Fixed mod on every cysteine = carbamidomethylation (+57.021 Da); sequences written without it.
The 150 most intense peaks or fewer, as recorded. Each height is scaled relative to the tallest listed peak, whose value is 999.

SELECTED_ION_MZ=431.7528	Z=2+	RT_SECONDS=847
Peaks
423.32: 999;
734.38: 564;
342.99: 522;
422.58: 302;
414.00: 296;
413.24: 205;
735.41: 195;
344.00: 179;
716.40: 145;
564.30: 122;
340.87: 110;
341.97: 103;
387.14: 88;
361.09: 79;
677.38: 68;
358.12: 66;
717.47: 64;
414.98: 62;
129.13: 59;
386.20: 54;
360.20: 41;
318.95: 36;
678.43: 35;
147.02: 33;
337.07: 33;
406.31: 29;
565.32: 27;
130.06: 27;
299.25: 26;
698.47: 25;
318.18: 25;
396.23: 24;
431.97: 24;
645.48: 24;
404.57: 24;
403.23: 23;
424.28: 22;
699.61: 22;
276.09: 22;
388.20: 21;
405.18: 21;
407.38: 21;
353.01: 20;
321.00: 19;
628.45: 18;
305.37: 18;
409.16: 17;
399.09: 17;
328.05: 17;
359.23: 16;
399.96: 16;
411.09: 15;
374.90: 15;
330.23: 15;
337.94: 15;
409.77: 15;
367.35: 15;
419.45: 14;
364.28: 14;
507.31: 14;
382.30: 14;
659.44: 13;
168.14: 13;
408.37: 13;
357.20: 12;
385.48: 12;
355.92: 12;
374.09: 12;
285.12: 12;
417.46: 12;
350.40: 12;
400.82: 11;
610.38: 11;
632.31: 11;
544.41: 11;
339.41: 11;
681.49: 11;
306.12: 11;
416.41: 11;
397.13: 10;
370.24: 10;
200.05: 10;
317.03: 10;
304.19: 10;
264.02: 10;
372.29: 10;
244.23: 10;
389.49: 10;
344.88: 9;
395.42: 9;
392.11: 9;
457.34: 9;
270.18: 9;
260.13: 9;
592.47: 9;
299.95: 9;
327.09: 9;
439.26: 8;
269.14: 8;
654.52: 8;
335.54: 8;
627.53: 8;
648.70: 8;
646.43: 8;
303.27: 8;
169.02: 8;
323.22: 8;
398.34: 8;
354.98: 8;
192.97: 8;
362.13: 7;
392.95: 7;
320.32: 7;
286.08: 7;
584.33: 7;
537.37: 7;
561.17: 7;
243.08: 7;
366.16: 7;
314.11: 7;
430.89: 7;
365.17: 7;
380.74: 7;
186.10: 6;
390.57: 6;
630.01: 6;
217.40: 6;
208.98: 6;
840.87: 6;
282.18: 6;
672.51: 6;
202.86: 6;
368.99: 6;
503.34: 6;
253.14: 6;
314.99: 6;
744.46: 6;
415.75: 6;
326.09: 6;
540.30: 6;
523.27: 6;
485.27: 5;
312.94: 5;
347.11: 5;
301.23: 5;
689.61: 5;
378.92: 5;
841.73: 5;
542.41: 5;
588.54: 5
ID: KGLGTSTAK [99%]
Modifications: none; Formula: C36H67N11O13; Calculated mass: 861.4920 Da; Error: -1.1 ppm; Cleavages seen: 6 of 8; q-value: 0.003; From protein: DNA topoisomerase 2-beta (TOP2B, Q02880); Measured neutral mass: 861.491 Da; Order not shown by the fragments: G4-T5, S6-T7
Assignments: 734.38 -> y8 | 422.58 -> prec-18^2 | 735.41 -> y8 iso1 | 716.40 -> b8 | 564.30 -> y6 | 677.38 -> y7 | 129.13 -> y1-18 | 678.43 -> y7 iso1 | 147.02 -> y1 | 406.31 -> y4 | 565.32 -> y6 iso1 | 299.25 -> b3 | 698.47 -> b8-18 | 645.48 -> b7 | 646.43 -> b7 iso1

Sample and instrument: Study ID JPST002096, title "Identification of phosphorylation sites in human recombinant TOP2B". The sample was taken from Homo sapiens. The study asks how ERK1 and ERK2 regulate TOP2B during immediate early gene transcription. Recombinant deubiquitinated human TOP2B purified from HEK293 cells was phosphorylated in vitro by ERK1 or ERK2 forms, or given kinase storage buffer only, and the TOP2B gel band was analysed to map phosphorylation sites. Sample details: strain: HEK293 (protein source); material: recombinant deubiquitinated TOP2B protein, gel band; treatment: ERK2 kinase; method: nano C18 LC-MS/MS, LTQ-Orbitrap Velos Pro, CID top-10. Enzymatic digestion was performed using trypsin. Fragmentation type: CID. Low-resolution MS/MS; allow 0.5 m/z on fragment masses.